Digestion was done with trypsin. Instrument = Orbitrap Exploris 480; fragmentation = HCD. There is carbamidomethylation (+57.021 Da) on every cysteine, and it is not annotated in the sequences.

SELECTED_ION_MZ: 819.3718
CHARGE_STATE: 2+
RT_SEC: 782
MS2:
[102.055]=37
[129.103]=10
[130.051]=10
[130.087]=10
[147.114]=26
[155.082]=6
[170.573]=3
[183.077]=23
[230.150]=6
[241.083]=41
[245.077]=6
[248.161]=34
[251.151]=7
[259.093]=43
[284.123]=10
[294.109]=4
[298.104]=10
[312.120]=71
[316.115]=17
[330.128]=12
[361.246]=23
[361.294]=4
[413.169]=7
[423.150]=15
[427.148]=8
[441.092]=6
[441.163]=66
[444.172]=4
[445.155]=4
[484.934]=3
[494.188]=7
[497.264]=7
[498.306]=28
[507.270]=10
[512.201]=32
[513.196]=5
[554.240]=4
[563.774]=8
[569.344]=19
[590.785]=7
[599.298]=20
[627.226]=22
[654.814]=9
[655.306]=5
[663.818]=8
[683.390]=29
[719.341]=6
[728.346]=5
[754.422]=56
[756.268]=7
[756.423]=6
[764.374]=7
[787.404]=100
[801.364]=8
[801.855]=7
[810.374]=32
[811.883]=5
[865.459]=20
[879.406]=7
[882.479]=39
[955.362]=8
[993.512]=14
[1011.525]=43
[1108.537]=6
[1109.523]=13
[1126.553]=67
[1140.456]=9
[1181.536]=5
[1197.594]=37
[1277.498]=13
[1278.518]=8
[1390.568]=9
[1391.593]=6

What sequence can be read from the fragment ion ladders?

Neutral precursor mass: 1636.729 Da, from m/z 819.3718 at charge 2+.

Series: y; read from: C-terminus; start: water plus a proton (19.018):
y1 147.114: +128.096 = K
y2 248.161: +101.047 = T
y3 361.246: +113.085 = L/I
y4 498.306: +137.060 = H
y5 569.344: +71.038 = A
y6 683.390: +114.046 = N
y7 754.422: +71.032 = A
y8 882.479: +128.057 = Q
y9 1011.525: +129.046 = E
y10 1126.553: +115.028 = D
y11 1197.594: +71.041 = A
The gap from the last y ion to the whole peptide (MH+) is 440.14, which corresponds to an unresolved gap

The b ladder begins at 1.007 (a proton) and is read from the N-terminus:
b? 183.077: +182.070 = an unresolved gap
b? 312.120: +129.043 = E
b? 441.163: +129.043 = E
b? 512.201: +71.038 = A
b? 627.226: +115.025 = D
b? 756.268: +129.042 = E
b? 955.362: +199.094 = a mass that would fit A + Q
b? 1140.456: +185.094 = a mass that would fit A + N, or G + Q
b? 1277.498: +137.042 = H
From the final b ion to the full peptide (MH+, water subtracted): 342.23 = an unresolved gap

These singly charged ions give only part of the sequence: [182.070 Da]EEADEQANAHLTK. Each L may be isoleucine.

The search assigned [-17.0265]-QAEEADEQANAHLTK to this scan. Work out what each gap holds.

Gap 182.070 -> [-17.0265]-QA (182.069)
Total: 1636.733 Da calculated, 1636.729 Da from the precursor.

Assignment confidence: probable
Fragment ions:
y1 +K 147.114
y2 +T 248.161
y3 +L 361.246
y4 +H 498.306
y5 +A 569.344
y6 +N 683.390
y7 +A 754.422
y8 +Q 882.479
y9 +E 1011.525
y10 +D 1126.553
y10++ 563.774
y11 +A 1197.594
y11++ 599.298
y12++ +E 663.818
y13++ +E 728.346
b2 +[-17.0265]-QA 183.077
b3 +E 312.120
b4 +E 441.163
b5 +A 512.201
b6 +D 627.226
b7 +E 756.268
b9 +QA 955.362
b11 +NA 1140.456
b12 +H 1277.498
y1-H2O 129.103
y1-NH3 130.087
y2-H2O 230.150
y8-NH3 865.459
y9-H2O 993.512
y9-H2O++ 497.264
y10-H2O 1108.537
y10-NH3 1109.523
y11-NH3++ 590.785
y12-H2O++ 654.814
y12-NH3++ 655.306
y13-H2O++ 719.341
b3-H2O 294.109
b4-H2O 423.150
b5-H2O 494.188
a2 155.082
a3 284.123
a4 413.169
precursor-H2O++ 810.374
internal-EE-H2O 241.083
internal-DE 245.077
internal-HL 251.151
internal-EE 259.093
internal-EAD-H2O 298.104
internal-EAD 316.115
internal-AEE 330.128
internal-ADEQ 444.172
internal-EEAD 445.155
imm. E 102.055